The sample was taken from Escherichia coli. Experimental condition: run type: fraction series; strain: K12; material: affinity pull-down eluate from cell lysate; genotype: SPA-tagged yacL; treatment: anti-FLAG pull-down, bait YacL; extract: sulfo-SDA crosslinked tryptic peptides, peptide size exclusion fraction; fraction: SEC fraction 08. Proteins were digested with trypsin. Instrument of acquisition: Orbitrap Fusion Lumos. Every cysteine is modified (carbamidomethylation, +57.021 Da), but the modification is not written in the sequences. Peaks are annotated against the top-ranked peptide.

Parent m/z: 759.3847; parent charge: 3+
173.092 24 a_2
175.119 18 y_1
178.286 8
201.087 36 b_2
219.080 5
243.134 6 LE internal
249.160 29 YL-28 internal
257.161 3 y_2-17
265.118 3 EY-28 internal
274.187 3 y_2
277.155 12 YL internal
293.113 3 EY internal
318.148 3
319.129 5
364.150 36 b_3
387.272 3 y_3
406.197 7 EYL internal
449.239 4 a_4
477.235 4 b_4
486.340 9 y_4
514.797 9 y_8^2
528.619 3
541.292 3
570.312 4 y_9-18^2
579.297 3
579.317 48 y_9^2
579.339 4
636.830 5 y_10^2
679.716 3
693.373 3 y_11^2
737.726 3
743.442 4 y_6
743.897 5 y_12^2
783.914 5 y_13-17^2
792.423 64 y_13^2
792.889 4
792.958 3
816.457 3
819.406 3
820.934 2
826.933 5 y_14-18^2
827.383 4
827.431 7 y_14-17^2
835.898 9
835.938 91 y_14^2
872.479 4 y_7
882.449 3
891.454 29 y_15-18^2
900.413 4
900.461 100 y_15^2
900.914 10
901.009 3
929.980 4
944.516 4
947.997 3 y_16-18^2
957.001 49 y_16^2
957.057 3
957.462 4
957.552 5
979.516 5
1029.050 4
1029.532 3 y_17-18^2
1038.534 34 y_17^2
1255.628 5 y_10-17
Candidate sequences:
1. AEYLESPTIDEREQEVLVR: 99%
Modifications: none
Calculated mass: 2275.1332 Da
Precursor mass error: -0.4 ppm
Share of listed intensity explained: 85%
Backbone bonds with an ion: 16 of 18
Organism: Escherichia coli
Measured neutral mass: 2275.132 Da
Order not fixed by the main ion series: A1-E2, Q14-E15